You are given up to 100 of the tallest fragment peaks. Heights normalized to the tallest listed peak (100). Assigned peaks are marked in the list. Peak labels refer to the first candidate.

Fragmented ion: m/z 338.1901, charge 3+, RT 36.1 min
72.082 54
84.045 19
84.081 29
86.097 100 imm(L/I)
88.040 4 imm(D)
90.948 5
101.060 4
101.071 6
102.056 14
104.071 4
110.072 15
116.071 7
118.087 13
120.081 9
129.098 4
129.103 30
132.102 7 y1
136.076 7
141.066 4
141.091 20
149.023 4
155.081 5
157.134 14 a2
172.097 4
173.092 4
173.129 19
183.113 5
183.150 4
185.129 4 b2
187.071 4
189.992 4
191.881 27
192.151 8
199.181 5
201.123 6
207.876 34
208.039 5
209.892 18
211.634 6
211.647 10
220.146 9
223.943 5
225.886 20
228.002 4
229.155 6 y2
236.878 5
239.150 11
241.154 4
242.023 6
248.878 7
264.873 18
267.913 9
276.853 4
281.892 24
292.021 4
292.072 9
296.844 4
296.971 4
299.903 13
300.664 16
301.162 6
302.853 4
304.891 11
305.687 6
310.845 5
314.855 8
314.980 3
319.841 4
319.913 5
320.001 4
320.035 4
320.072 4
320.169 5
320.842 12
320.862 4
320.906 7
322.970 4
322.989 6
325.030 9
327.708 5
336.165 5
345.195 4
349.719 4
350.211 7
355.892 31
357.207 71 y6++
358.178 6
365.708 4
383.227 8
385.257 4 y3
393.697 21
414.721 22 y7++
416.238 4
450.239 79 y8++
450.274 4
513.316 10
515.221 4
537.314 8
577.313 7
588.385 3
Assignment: LADGRDRPL [0.99]
Chemical formula: C42H73N15O14 | Precursor mass error: +2.3 ppm | Matched intensity: 27% | Backbone bonds with an ion: 6 of 8 | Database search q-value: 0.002 | Organism: Homo sapiens | Observed mass: 1011.548 Da

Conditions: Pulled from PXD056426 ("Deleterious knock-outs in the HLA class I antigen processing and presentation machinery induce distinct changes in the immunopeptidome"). Species of origin: Homo sapiens. The sample: strain: HAP1; material: cultured cells; extract: HLA class I immunopeptides (W6/32 immunoprecipitation). These are peptides measured without any protease digest. Peptides were fragmented with HCD and the spectra were recorded on Q Exactive HF.